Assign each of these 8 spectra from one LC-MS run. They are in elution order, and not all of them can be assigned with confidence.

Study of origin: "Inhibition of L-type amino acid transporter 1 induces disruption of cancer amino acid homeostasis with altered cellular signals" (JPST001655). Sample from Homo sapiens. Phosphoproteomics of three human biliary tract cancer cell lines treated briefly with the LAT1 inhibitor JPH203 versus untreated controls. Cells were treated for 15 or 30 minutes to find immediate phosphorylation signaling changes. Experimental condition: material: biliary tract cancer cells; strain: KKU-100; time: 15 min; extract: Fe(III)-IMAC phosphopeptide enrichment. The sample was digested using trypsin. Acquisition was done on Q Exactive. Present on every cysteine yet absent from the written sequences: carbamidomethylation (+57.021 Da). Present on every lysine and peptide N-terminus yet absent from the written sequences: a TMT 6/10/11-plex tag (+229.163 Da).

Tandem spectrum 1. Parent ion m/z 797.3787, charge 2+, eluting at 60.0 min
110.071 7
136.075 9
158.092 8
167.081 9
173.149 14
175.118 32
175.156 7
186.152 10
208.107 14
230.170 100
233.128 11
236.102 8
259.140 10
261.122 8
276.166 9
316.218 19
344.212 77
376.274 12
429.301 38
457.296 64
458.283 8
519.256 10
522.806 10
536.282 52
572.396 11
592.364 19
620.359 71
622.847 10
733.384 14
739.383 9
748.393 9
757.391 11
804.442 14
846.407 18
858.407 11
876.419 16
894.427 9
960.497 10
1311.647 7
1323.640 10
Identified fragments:
m/z 175.118: y1
m/z 276.166: y2
m/z 536.282: y4
m/z 344.212: b1
m/z 457.296: b2
m/z 620.359: b3
m/z 804.442: b5
m/z 158.092: y1-NH3
m/z 259.140: y2-NH3
m/z 519.256: y4-NH3
m/z 876.419: y8-H3PO4
m/z 960.497: b7-H3PO4
m/z 316.218: a1
m/z 429.301: a2
m/z 592.364: a3
m/z 748.393: precursor-H3PO4++
m/z 233.128: int YP-CO
m/z 261.122: int YP
m/z 136.075: imm Y
m/z 230.170: cleaved tag
Possible identities:
* NLYPSSS[+79.9663]PYTR	90%
* NLYPSS[+79.9663]SPYTR	10%
Localization is not certain.
Theoretical neutral mass: 1592.7439 Da | Precursor error: -0.6 ppm

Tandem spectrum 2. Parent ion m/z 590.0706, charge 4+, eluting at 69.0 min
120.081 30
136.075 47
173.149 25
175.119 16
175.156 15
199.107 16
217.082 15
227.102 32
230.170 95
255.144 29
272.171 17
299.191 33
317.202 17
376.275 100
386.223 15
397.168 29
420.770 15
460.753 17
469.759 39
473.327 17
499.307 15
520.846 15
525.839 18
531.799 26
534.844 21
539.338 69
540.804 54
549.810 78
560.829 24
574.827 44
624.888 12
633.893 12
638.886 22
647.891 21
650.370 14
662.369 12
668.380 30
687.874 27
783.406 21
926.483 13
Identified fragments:
m/z 376.275: y1
m/z 539.338: y2
m/z 668.380: y3
m/z 783.406: y4
m/z 397.168: b1
m/z 469.759: b4++
m/z 574.827: b6++
m/z 687.874: b8++
m/z 650.370: y3-H2O
m/z 420.770: b4-H3PO4++
m/z 460.753: b4-H2O++
m/z 525.839: b6-H3PO4++
m/z 638.886: b8-H3PO4++
m/z 199.107: int PE-CO
m/z 217.082: int TD
m/z 227.102: int PE
m/z 136.075: imm Y
m/z 230.170: cleaved tag
Possible identities:
* S[+79.9663]PSKPLPEVTDEYK	90%
* SPS[+79.9663]KPLPEVTDEYK	10%
Localization is not certain.
Theoretical neutral mass: 2356.2536 Da | Precursor error: -0.1 ppm

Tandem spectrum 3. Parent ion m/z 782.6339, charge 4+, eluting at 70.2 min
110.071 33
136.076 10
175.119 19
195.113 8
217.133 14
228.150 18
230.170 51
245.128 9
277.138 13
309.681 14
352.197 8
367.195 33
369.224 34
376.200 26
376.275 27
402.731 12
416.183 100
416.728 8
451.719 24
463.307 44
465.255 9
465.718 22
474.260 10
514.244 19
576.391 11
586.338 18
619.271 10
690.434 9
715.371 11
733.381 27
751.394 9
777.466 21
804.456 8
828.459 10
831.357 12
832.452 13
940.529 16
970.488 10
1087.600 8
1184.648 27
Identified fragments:
m/z 376.275: y1
m/z 463.307: y2
m/z 576.391: y3
m/z 690.434: y4
m/z 777.466: y5
m/z 940.529: y6
m/z 1087.600: y7
m/z 1184.648: y8
m/z 277.138: b2++
m/z 831.357: b4
m/z 416.183: b4++
m/z 465.718: b5++
m/z 514.244: b6++
m/z 228.150: b2-H3PO4++
m/z 309.681: b3-H3PO4++
m/z 733.381: b4-H3PO4
m/z 367.195: b4-H3PO4++
m/z 832.452: b5-H3PO4
m/z 416.728: b5-H3PO4++
m/z 465.255: b6-H3PO4++
m/z 195.113: int PP
m/z 217.133: int PF-CO
m/z 245.128: int PF
m/z 110.071: imm H
m/z 136.076: imm Y
m/z 230.170: cleaved tag
Possible identities:
* RS[+79.9663]YDVPPPPM[+15.9949]EPDHPFYSNISK	99%
Theoretical neutral mass: 3126.4928 Da | Precursor error: +4.4 ppm

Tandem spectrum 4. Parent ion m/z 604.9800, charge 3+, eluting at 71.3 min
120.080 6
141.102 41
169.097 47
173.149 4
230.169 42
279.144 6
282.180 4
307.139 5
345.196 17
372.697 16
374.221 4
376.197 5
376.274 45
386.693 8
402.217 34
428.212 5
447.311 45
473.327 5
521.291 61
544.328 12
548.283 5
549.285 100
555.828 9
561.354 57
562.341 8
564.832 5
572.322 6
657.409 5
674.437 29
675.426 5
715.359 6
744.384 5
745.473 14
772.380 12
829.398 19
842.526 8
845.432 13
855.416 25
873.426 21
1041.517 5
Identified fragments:
m/z 376.274: y1
m/z 447.311: y2
m/z 561.354: y3
m/z 674.437: y4
m/z 745.473: y5
m/z 842.526: y6
m/z 345.196: b1
m/z 402.217: b2
m/z 549.285: b3
m/z 544.328: y3-NH3
m/z 657.409: y4-NH3
m/z 715.359: b5-H3PO4
m/z 772.380: b6-H3PO4
m/z 873.426: b7-H3PO4
m/z 1041.517: b9-H3PO4
m/z 374.221: a2
m/z 521.291: a3
m/z 572.322: precursor-H3PO4+++
m/z 141.102: int PA-CO
m/z 169.097: int PA
m/z 282.180: int PAL
m/z 120.080: imm F
m/z 230.169: cleaved tag
Possible identities:
* DGFPS[+79.9663]GTPALNAK	75%
* DGFPSGT[+79.9663]PALNAK	25%
Localization is not certain.

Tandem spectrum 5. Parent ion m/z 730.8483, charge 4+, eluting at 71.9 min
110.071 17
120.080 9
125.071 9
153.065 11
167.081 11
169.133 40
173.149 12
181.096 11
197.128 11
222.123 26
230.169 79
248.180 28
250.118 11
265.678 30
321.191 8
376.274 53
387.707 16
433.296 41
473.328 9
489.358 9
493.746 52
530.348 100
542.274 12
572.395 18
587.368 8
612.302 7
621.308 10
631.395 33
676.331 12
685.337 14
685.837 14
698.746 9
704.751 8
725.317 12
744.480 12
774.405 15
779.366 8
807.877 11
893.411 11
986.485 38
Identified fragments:
m/z 376.274: y1
m/z 433.296: y2
m/z 530.348: y3
m/z 265.678: y3++
m/z 631.395: y4
m/z 744.480: y5
m/z 774.405: b4
m/z 387.707: b4++
m/z 321.191: b3-H2O++
m/z 986.485: b6-H3PO4
m/z 493.746: b6-H3PO4++
m/z 542.274: b7-H3PO4++
m/z 621.308: b9-H3PO4++
m/z 685.337: b10-H3PO4++
m/z 725.317: b10-H2O++
m/z 779.366: b12-H3PO4++
m/z 807.877: b13-H3PO4++
m/z 169.133: int PV-CO
m/z 197.128: int PV
m/z 230.169: cleaved tag
m/z 685.837: b10-H3PO4++ isotope
Possible identities:
* SRWDET[+79.9663]PASQMGGST[+79.9663]PVLTPGK	80%
* SRWDET[+79.9663]PASQMGGS[+79.9663]TPVLTPGK	15%
Localization is not certain.

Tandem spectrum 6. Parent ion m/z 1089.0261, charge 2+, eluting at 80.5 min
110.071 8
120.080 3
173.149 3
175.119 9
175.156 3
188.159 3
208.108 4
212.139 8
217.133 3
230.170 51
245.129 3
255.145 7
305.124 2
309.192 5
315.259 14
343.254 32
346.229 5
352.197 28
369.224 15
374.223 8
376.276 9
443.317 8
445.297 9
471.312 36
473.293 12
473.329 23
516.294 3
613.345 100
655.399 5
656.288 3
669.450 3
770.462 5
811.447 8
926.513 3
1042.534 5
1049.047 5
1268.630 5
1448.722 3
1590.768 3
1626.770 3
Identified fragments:
m/z 175.119: y1
m/z 369.224: y3
m/z 516.294: y4
m/z 613.345: y5
m/z 1042.534: y9
m/z 1268.630: y11
m/z 343.254: b1
m/z 471.312: b2
m/z 655.399: b4
m/z 255.145: y2-NH3
m/z 352.197: y3-NH3
m/z 811.447: b6-H3PO4
m/z 315.259: a1
m/z 443.317: a2
m/z 217.133: int PF-CO
m/z 245.129: int PF
m/z 656.288: int PENSLD
m/z 120.080: imm F
m/z 230.170: cleaved tag
Possible identities:
* LQPSSS[+79.9663]PENSLDPFPPR	70%
* LQPSS[+79.9663]SPENSLDPFPPR	25%
Localization is not certain.

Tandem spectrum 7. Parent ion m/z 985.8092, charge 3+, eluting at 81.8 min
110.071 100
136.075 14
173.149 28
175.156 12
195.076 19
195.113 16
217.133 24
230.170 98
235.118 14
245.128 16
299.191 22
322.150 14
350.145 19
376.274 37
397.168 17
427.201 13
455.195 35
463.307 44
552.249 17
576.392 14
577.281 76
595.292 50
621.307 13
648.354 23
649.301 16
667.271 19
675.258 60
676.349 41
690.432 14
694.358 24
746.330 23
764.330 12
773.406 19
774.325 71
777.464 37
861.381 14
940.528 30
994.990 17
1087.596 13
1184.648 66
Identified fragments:
m/z 376.274: y1
m/z 463.307: y2
m/z 576.392: y3
m/z 690.432: y4
m/z 777.464: y5
m/z 940.528: y6
m/z 1087.596: y7
m/z 1184.648: y8
m/z 397.168: b1
m/z 675.258: b3
m/z 774.325: b4
m/z 577.281: b3-H3PO4
m/z 676.349: b4-H3PO4
m/z 773.406: b5-H3PO4
m/z 746.330: a4
m/z 195.113: int PP
m/z 217.133: int PF-CO
m/z 235.118: int HP
m/z 245.128: int PF
m/z 350.145: int PDH
m/z 455.195: int PPME
m/z 552.249: int PPPME
m/z 649.301: int PPPPME
m/z 667.271: int PPMEPD
m/z 110.071: imm H
m/z 136.075: imm Y
m/z 230.170: cleaved tag
Possible identities:
* S[+79.9663]YDVPPPPMEPDHPFYSNISK	99%
Theoretical neutral mass: 2954.3967 Da | Precursor error: +3.1 ppm

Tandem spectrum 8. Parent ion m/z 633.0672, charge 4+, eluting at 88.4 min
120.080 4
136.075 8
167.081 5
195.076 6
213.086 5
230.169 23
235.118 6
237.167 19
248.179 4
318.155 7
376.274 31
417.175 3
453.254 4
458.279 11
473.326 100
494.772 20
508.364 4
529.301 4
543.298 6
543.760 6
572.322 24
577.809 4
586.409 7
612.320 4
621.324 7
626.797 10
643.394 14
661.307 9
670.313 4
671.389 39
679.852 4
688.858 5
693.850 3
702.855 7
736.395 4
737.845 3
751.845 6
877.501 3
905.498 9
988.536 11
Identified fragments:
m/z 376.274: y1
m/z 473.326: y2
m/z 237.167: y2++
m/z 586.409: y3
m/z 458.279: b2
m/z 572.322: b3
m/z 671.389: b4
m/z 905.498: b6
m/z 453.254: b6++
m/z 543.760: b7++
m/z 988.536: b7-H3PO4
m/z 494.772: b7-H3PO4++
m/z 543.298: b8-H3PO4++
m/z 626.797: b9-H3PO4++
m/z 670.313: b10-H3PO4++
m/z 751.845: b11-H3PO4++
m/z 643.394: a4
m/z 877.501: a6
m/z 235.118: int PH
m/z 136.075: imm Y
m/z 230.169: cleaved tag
Possible identities:
* LDNVPHT[+79.9663]PS[+79.9663]SYIETLPK	80%
* LDNVPHT[+79.9663]PSS[+79.9663]YIETLPK	15%
Localization is not certain.